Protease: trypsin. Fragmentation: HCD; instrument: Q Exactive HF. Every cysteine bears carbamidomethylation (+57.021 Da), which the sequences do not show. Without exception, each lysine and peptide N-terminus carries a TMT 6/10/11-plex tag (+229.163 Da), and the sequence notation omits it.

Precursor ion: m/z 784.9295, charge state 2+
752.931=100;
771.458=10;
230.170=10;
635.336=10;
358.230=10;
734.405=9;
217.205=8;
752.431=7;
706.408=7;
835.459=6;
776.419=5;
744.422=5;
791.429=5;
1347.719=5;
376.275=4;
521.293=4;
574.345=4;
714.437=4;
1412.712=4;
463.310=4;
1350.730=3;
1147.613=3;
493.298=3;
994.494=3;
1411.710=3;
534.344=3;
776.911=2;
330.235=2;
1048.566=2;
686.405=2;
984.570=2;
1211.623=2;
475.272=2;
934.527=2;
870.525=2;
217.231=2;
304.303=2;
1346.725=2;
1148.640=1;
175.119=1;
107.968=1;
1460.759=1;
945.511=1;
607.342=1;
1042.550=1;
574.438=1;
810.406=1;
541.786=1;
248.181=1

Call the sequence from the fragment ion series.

The uncharged mass of the precursor at m/z 784.9295 (2+) is 1567.844 Da.

y series read C-terminus first; origin at water plus a proton (19.018):
y1 376.275: +357.257 = K(+229.16)
y2 463.310: +87.035 = S
y3 534.344: +71.034 = A
y(n) 835.459: +301.115 = a gap that may be D + W (this step gives no order)
y(n) 934.527: +99.068 = V
y(n) 1048.566: +114.039 = N
y(n) 1211.623: +163.057 = Y
Gap between the last y ion and the whole peptide (MH+): 357.23 = Q with the terminal +229.16

b ladder, read from the N-terminal end, beginning with a proton (1.007):
b1 358.230: +357.223 = Q with the terminal +229.16
b2 521.293: +163.063 = Y
b3 635.336: +114.043 = N
b4 734.405: +99.069 = V
b5 791.429: +57.024 = G

b 791.429 plus y 534.344 differs from the neutral mass plus two protons by 244.09 = a gap that may be D + E, or M(+15.99) + P (this step gives no order)

Sequence with mass gaps: QYNVG[gap 244.09]ASK.

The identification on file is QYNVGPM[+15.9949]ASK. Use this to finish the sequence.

244.09 = PM[+15.9949] (calculated 244.088)
Calculated mass 1567.843 Da; observed 1567.844 Da.

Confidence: 99%
Ions assigned:
230.17	tag ion
330.24	a1
358.23	b1
376.28	y1
463.31	y2
493.30	a2
521.29	b2
534.34	y3
607.34	a3
635.34	b3
706.41	a4
714.44	y5-CH4SO
734.41	b4
752.93	parent-CH4SO^2+
771.46	y6-CH4SO
776.42	parent-NH3^2+
791.43	b5
835.46	y6
870.53	y7-CH4SO
934.53	y7
984.57	y8-CH4SO
1042.55	b8-CH4SO
1048.57	y8
1211.62	y9